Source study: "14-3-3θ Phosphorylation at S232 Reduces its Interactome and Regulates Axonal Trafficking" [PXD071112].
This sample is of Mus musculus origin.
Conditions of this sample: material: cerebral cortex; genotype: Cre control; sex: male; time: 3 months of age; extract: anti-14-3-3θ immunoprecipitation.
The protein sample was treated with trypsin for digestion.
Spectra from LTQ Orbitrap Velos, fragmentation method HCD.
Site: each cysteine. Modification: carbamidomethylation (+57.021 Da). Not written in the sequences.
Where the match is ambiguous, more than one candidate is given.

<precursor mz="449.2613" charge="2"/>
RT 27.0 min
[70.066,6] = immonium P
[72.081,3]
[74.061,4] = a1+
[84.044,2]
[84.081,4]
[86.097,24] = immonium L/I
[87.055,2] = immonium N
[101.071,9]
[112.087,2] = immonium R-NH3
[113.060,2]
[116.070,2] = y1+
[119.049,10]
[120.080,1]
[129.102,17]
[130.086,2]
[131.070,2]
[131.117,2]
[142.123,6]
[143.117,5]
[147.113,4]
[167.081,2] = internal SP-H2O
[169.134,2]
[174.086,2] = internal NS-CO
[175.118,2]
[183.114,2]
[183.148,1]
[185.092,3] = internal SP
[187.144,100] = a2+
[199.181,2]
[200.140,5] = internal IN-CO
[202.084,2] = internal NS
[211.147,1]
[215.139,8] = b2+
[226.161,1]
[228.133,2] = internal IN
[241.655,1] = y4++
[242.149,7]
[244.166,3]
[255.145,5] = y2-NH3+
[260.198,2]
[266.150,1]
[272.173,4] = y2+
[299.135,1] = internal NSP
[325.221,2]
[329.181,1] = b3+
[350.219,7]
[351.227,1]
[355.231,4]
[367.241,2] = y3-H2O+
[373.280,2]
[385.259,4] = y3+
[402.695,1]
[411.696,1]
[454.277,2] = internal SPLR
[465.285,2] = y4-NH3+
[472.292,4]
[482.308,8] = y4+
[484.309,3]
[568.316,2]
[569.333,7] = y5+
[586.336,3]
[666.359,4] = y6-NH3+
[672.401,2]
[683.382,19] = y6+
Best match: TINSPLRP
Confidence in the match: 0.99
PTMs: none; Precursor error: +0.1 ppm; Cleavages seen: 6 of 7; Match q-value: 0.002